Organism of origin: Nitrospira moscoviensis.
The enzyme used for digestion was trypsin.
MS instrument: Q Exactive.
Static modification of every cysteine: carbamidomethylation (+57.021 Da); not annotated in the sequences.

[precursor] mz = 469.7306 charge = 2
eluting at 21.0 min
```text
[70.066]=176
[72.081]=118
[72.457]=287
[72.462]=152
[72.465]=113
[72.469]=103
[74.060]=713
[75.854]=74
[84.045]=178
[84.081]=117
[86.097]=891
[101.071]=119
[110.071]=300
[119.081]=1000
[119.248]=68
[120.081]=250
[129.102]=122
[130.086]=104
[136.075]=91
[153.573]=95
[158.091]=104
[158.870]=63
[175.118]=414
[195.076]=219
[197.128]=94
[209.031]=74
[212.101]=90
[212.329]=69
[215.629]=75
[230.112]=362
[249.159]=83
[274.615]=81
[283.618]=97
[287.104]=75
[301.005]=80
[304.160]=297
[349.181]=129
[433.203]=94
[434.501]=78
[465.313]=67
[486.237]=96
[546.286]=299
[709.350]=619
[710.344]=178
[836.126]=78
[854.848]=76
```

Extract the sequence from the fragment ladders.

Neutral mass 937.447 Da (precursor m/z 469.7306, 2+).

Beginning at water plus a proton (19.018), read the y ions from the C-terminus:
y1 175.118: +156.100 = R
y2 304.160: +129.042 = E
y3 433.203: +129.043 = E
y4 546.286: +113.083 = L/I
y5 709.350: +163.064 = Y
Subtracting the last y ion from MH+: 229.10 = a gap that fits Q + T (order open)

From these steps alone: <229.10>YLEER. L is written for L/I.

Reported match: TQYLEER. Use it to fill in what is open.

The gap of 229.10 is TQ, calculated 229.106.
The peptide's calculated mass is 937.451 Da.

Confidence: 99%
Labelled peaks:
86.097	immonium L/I
74.060	a1
709.350	y5
175.118	y1
230.112	b2
546.286	y4
304.160	y2
84.045	immonium E-H2O
101.071	immonium Q
158.091	y1-NH3
433.203	y3
136.075	immonium Y
212.101	b2-H2O